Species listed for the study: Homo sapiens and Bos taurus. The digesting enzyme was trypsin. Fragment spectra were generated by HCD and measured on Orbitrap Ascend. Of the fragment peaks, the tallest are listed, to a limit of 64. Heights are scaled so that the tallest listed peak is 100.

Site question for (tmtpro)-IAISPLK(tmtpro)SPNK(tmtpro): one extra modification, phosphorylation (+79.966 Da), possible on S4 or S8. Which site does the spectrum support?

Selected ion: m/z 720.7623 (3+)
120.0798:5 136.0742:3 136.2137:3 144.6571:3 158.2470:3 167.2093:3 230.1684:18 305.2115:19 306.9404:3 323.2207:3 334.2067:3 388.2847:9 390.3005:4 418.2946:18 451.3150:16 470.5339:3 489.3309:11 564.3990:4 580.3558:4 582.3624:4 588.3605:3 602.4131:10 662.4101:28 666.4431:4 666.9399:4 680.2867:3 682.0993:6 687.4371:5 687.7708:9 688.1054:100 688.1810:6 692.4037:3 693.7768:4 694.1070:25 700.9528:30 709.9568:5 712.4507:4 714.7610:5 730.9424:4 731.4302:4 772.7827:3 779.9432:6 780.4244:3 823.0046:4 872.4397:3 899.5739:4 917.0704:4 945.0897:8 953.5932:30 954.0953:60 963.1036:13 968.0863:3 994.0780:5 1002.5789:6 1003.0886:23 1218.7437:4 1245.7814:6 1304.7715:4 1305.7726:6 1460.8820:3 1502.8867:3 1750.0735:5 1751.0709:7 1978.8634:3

Fits S8, not S4: b7 2+ at 666.4431 and b6 at 899.5739. Site: S8. Peptide: (tmtpro)-IAISPLK(tmtpro)S(ph)PNK(tmtpro).

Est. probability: 0.99
Peak labels:
305.21 cleaved tag
390.30 a1
418.29 b1
451.32 y1
489.33 b2
582.36 y5-H3PO4 2+
602.41 b3
662.41 y3
666.44 b7 2+
666.94 b7 2+ isotope
687.44 y7-H3PO4 2+
688.11 precursor-H3PO4 3+
700.95 b8-H3PO4 2+
714.76 precursor-H2O 3+
731.43 y4-H3PO4
779.94 y8 2+
823.00 y10-H3PO4 2+
899.57 b6
1460.88 y8-H3PO4